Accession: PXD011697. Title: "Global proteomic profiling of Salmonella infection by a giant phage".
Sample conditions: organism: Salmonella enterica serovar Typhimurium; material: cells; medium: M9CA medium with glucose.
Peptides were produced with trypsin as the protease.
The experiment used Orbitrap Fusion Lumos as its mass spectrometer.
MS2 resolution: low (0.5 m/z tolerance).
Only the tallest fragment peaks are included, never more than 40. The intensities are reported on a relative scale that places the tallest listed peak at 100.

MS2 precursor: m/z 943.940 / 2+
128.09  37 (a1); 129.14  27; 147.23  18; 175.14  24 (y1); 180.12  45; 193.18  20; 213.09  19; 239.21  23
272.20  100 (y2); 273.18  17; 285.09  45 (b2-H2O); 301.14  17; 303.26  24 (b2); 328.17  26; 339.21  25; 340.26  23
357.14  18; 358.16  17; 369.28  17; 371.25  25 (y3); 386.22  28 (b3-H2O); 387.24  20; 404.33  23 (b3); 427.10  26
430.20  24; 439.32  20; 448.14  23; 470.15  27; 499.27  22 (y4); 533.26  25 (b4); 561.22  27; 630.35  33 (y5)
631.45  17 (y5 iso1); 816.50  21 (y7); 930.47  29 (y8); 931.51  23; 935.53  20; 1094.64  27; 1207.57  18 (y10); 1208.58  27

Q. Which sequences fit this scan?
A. [Acetyl]-LM[Oxidation]TEFNYNSVMQVPR
Match confidence: 0.90

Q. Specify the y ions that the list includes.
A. y1, y2, y3, y4, y5, y7, y8 and y10.

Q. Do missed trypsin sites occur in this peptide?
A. None present.

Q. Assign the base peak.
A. m/z 272.20 is assigned as y2, that is, the last 2 residues (PR), charge 1+.

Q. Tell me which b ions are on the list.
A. b2, b3 and b4.